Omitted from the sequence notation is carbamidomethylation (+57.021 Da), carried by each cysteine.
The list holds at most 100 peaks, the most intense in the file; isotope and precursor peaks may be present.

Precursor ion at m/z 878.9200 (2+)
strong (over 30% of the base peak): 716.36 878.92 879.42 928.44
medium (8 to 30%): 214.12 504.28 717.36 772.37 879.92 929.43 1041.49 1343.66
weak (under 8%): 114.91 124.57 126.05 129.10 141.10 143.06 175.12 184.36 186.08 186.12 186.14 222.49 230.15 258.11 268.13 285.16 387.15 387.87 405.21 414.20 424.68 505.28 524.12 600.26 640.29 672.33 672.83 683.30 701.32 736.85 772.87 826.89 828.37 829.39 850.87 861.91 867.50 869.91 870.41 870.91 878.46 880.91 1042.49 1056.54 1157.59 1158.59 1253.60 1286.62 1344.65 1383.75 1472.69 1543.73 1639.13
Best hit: NVAEGETKPDPDVTER
Chance of being right: 98%
Modified residues: none
Formula: C72H117N21O30
Monoisotopic mass: 1755.8275 Da
Intensity explained: 93%
Bond coverage: 11 of 15
From protein: Hemopexin (HPX, P02790)
Position in protein: 34-49
Precursor neutral mass: 1755.825 Da
Residues the ladder does not order: N1-V2, P9-D10, P11-D12, T14-E15
Annotated peaks: y1 = 175.12; y3 = 405.21; y4 = 504.28; y6 = 716.36; y8 = 928.44; y9 = 1056.54; y10 = 1157.59; y11 = 1286.62; y12 = 1343.66; y12++ = 672.33; y13 = 1472.69; y13++ = 736.85; y14 = 1543.73; y14++ = 772.37; b2 = 214.12; b3 = 285.16; b4 = 414.20; b6 = 600.26; b7 = 701.32; b10 = 1041.49; b3-NH3 = 268.13; b7-H2O = 683.30; a2 = 186.12; precursor-H2O++ = 869.91; precursor-NH3++ = 870.41; precursor++ = 878.92; int TK = 230.15; int AEG = 258.11; int AEGE = 387.15; y12++ M+1 = 672.83; y6 M+1 = 717.36; y14++ M+1 = 772.87; precursor-NH3++ M+1 = 870.91; precursor++ M+1 = 879.42; precursor++ M+2 = 879.92; y8 M+1 = 929.43; b10 M+1 = 1042.49; y10 M+1 = 1158.59

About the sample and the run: Origin (species): Homo sapiens. Precursors were fragmented using HCD.